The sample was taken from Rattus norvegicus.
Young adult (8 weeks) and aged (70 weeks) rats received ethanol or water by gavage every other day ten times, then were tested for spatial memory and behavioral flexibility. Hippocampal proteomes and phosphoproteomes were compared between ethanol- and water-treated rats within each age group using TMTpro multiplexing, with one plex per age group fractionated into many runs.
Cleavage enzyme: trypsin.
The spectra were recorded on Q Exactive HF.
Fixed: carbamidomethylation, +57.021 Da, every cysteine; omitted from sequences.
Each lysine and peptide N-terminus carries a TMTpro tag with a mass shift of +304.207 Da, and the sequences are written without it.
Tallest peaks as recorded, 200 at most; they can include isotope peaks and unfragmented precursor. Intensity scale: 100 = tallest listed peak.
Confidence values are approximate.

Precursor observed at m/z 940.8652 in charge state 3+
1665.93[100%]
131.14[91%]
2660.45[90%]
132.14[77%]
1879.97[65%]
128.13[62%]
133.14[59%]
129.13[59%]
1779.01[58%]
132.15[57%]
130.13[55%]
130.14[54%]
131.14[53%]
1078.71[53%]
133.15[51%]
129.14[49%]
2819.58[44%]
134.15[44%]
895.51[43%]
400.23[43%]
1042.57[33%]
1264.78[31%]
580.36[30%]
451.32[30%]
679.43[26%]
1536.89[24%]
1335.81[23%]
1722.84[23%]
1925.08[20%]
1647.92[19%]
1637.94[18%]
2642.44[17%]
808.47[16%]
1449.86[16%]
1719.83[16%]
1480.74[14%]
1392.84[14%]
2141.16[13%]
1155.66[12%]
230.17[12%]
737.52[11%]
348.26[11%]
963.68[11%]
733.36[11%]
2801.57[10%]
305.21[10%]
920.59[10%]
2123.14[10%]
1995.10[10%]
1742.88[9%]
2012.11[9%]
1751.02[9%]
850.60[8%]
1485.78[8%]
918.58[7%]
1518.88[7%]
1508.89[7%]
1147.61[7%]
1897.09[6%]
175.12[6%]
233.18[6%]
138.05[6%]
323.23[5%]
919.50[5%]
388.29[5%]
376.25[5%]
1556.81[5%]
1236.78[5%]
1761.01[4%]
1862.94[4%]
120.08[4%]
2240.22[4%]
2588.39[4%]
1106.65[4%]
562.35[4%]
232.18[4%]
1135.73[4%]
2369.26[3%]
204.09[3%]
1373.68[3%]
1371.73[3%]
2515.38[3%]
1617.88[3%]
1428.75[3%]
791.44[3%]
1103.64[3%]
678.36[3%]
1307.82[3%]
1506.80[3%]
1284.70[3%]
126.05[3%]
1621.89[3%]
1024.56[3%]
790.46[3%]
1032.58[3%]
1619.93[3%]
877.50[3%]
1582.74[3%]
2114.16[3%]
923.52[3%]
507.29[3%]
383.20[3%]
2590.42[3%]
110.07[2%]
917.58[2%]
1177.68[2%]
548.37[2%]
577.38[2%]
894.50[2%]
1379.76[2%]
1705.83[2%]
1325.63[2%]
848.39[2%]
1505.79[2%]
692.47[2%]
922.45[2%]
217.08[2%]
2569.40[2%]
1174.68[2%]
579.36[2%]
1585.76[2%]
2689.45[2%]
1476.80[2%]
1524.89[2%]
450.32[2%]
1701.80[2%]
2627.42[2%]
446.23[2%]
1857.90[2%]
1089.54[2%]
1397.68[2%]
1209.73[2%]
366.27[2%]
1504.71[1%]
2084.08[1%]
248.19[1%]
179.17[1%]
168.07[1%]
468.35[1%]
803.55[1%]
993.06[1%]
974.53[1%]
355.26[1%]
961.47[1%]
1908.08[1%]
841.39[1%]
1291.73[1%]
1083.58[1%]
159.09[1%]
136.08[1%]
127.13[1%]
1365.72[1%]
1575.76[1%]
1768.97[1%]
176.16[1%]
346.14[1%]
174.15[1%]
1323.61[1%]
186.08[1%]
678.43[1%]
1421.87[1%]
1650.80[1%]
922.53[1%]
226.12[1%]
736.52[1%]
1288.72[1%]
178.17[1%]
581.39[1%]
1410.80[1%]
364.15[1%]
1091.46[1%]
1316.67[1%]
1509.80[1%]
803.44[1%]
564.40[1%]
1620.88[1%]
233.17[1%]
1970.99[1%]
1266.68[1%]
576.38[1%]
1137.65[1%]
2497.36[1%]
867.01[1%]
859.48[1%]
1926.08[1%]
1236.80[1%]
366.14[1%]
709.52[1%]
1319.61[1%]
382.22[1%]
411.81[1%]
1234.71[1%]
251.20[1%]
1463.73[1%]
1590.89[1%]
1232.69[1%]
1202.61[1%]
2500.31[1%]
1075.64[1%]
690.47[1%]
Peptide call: KLLDGEAGGSELFSEVEK (prob. 0.99)
Mods: only the fixed ones
Elemental formula: C107[13C]21H209N23[15N]6O40
Monoisotopic mass: 2819.5738 Da
Intensity explained: 68%
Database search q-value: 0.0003
Order not fixed by the main ion series: none
Annotation: y1 = 451.32 | y2 = 580.36 | y3 = 679.43 | y4 = 808.47 | y5 = 895.51 | y6 = 1042.57 | y7 = 1155.66 | y8 = 1284.70 | y9 = 1371.73 | y10 = 1428.75 | y11 = 1485.78 | y12 = 1556.81 | y14 = 1742.88 | y15 = 1857.90 | y16 = 1970.99 | y17 = 2084.08 | b1 = 737.52 | b2 = 850.60 | b3 = 963.68 | b4 = 1078.71 | b5 = 1135.73 | b6 = 1264.78 | b7 = 1335.81 | b8 = 1392.84 | b9 = 1449.86 | b10 = 1536.89 | b11 = 1665.93 | b12 = 1779.01 | y2-H2O = 562.35 | y4-H2O = 790.46 | y5-H2O = 877.50 | y6-H2O = 1024.56 | y7-H2O = 1137.65 | y8-H2O = 1266.68 | b10-H2O = 1518.88 | b11-H2O = 1647.92 | b12-H2O = 1761.01 | b13-H2O = 1908.08 | b14-H2O = 1995.10 | a1 = 709.52 | a6 = 1236.78 | a7 = 1307.82 | a9 = 1421.87 | a10 = 1508.89 | a11 = 1637.94 | a12 = 1751.02 | parent^2 = 1410.80 | int SE = 217.08 | int FSE-H2O = 346.14 | int FSE = 364.15 | immonium F = 120.08 | tag ion = 305.21 | reporter ion = 127.13 | reporter ion = 128.13 | reporter ion = 129.13 | reporter ion = 129.14 | reporter ion = 130.13 | reporter ion = 130.14 | reporter ion = 131.14 | reporter ion = 131.14 | reporter ion = 132.14 | reporter ion = 132.15 | reporter ion = 133.14 | reporter ion = 133.15 | reporter ion = 134.15